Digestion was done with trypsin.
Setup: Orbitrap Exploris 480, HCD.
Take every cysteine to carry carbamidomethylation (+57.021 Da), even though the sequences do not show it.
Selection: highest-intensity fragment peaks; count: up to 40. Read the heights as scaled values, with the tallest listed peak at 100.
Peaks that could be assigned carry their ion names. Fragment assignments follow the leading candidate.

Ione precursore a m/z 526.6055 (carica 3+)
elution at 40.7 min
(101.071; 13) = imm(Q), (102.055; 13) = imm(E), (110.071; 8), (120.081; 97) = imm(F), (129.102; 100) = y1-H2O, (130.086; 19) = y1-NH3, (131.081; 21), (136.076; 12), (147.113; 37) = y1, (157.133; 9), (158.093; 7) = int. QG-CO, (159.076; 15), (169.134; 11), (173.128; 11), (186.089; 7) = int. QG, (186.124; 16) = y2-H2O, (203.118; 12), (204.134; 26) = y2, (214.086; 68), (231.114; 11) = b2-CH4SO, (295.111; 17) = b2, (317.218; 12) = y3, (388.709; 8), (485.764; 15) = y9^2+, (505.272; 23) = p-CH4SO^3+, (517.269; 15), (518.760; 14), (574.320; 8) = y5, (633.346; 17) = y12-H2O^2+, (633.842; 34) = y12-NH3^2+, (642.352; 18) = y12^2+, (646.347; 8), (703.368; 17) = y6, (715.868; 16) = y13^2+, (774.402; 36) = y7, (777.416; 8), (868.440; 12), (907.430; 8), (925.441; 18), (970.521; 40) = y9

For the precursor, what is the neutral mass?
It is 1576.795 Da, since (m/z − 1.00728) × 3 gives that value.

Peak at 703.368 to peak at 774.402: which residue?
Peak-to-peak difference 71.034; matches alanine (A), residue mass 71.037.

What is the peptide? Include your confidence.
FM[Oxidation]QGKPVAEQEIGK - confident, 99%

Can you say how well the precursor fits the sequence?
By calculation the m/z is 526.6046, which means an error of +1.7 ppm.

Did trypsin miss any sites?
None.

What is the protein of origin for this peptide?
DNA helicase RecQ (BT_3844, Q8A127, Bacteroides thetaiotaomicron), residues 349 to 362; it is shared, with other genes numbering 6.

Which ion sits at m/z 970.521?
The ion y9 accounts for m/z 970.521: the last 9 residues (PVAEQEIGK), charge 1+.